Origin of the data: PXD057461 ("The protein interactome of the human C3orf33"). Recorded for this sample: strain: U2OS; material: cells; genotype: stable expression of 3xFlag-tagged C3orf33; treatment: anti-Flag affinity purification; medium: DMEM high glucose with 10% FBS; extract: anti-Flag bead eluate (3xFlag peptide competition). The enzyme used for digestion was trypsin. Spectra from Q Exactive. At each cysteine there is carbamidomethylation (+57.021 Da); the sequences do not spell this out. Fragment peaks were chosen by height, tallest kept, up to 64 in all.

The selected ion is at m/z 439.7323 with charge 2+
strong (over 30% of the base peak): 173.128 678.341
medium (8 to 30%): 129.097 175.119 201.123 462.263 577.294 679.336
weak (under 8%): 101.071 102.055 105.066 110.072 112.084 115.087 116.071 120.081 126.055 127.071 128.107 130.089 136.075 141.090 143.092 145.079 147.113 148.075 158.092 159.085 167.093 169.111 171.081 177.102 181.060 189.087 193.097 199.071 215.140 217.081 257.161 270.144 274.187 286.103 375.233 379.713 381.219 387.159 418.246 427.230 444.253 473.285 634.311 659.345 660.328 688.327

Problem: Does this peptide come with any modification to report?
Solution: Modifications to report: none.

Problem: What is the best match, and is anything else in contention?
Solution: SITDSTVR
Chance of being right: 0.99

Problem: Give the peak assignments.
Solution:
* 175.12 = y1
* 274.19 = y2
* 375.23 = y3
* 462.26 = y4
* 577.29 = y5
* 678.34 = y6
* 201.12 = b2
* 158.09 = y1-NH3
* 257.16 = y2-NH3
* 444.25 = y4-H2O
* 660.33 = y6-H2O
* 173.13 = a2
* 189.09 = internal ST
* 199.07 = internal TD-H2O
* 215.14 = internal IT
* 217.08 = internal TD

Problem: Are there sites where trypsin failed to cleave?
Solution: None present.

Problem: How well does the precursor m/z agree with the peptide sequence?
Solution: Theory gives m/z 439.7325; the error is then -0.5 ppm.

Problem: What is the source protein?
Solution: DBH-like monooxygenase protein 1 (MOXD1, Q6UVY6), residues 135 to 142.

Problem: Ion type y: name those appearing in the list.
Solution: y1, y2, y3, y4, y5 and y6.